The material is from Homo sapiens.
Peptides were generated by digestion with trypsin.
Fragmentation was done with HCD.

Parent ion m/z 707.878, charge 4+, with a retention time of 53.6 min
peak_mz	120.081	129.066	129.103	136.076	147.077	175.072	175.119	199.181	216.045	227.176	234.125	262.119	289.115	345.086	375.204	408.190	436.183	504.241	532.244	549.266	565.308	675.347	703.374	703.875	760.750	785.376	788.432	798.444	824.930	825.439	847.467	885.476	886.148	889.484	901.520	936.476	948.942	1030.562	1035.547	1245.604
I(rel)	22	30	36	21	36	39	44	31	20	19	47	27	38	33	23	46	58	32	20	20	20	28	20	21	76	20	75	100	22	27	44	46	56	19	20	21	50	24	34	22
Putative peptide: SSNFLYLQVKGEVEAKVEELKFDR - probable, 90%
Modified residues: none; Elemental formula: C128H202N32O40; Calculated monoisotopic mass: 2827.4756 Da; Share of listed intensity explained: 63%; Precursor neutral mass: 2827.483 Da
Labelled peaks: 798.444 is y(20)³⁺, 760.750 is y(19)³⁺, 436.183 is b(4), 234.125 is internal NF-CO, 885.476 is b(23)³⁺, 408.190 is a(4), 175.119 is y(1), 847.467 is y(21)³⁺, 175.072 is b(2), 289.115 is b(3), 147.077 is a(2), 1035.547 is y(8), 675.347 is b(12)-NH3²⁺, 825.439 is y(14)²⁺ 13C, 262.119 is internal NF, 375.204 is internal NFL, 824.930 is y(14)²⁺, 120.081 is F immonium, 136.076 is Y immonium, 936.476 is y(7), 703.374 is precursor-H2O⁴⁺, 549.266 is b(5), 565.308 is y(4), 532.244 is b(5)-NH3